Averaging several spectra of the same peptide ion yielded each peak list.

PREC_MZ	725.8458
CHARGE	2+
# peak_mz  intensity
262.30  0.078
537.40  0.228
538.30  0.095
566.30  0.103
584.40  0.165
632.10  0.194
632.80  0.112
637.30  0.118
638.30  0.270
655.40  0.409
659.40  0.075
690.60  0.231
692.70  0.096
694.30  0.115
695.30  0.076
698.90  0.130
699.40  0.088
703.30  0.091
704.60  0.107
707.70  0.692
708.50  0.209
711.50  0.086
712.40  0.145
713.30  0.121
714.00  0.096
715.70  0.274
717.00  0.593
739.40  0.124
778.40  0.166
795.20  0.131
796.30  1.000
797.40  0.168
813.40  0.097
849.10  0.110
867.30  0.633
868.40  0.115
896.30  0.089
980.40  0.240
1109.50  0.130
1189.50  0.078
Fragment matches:
- y2, 262.30
- y5, 638.30
- y6, 739.40
- y7, 796.30
- y8, 867.30
- y9, 980.40
- y10, 1109.50
- b5, 584.40
- b6, 655.40
- b7, 712.40
- b8, 813.40
- b11, 1189.50
- y7-H2O, 778.40
- b5-H2O, 566.30
- b6-H2O, 637.30
- b7-H2O, 694.30
- p-H2O++, 717.00
- y7 isotope, 797.40
- y8 isotope, 868.40
Suggested sequence: ELVEIAGTTC(+57.02)DSR (near certain)
Elemental formula: C58H99N17O24S
Matched intensity: 59%
Backbone bonds with an ion: 7 of 12
From protein: Inositol phosphosphingolipids phospholipase C (css1, O74369)
Species: Schizosaccharomyces pombe

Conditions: The sample originates from Schizosaccharomyces pombe. Fragmentation type: CID. Low-resolution MS/MS; allow 0.5 m/z on fragment masses.